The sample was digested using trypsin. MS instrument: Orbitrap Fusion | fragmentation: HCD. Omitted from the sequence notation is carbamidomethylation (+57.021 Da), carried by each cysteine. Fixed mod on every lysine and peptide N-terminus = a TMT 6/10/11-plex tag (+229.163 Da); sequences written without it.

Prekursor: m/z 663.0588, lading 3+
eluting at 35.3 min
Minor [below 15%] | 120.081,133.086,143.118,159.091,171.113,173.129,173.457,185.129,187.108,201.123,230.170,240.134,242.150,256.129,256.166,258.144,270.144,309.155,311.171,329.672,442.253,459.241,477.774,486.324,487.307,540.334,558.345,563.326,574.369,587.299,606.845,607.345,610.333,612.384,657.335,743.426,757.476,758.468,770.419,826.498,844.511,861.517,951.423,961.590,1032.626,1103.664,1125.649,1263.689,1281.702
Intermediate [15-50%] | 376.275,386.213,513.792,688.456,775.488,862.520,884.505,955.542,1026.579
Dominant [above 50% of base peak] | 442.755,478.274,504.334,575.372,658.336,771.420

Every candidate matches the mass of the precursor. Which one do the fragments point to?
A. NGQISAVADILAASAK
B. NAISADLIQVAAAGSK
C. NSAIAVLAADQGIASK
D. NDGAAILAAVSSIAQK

Answer: D

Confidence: 0.99
Assigned peaks: internal AV-CO (143.118) | internal AV (171.113) | internal SI-CO (173.129) | internal AI (185.129) | internal VS (187.108) | internal SI (201.123) | cleaved tag (230.170) | internal AVS-H2O (240.134) | internal AAV (242.150) | internal AAI (256.166) | internal AVS (258.144) | y1 (376.275) | b2 (459.241) | y2-H2O (486.324) | y2-NH3 (487.307) | y2 (504.334) | y3-NH3 (558.345) | y3 (575.372) | b4 (587.299) | b5 (658.336) | y4 (688.456) | a6 (743.426) | y5-H2O (757.476) | y5-NH3 (758.468) | b6 (771.420) | y5 (775.488) | y6-H2O (844.511) | y6 (862.520) | b7 (884.505) | b8 (955.542) | y7 (961.590) | b9 (1026.579) | y8 (1032.626) | y9 (1103.664) | b10 (1125.649) | b12-H2O (1281.702)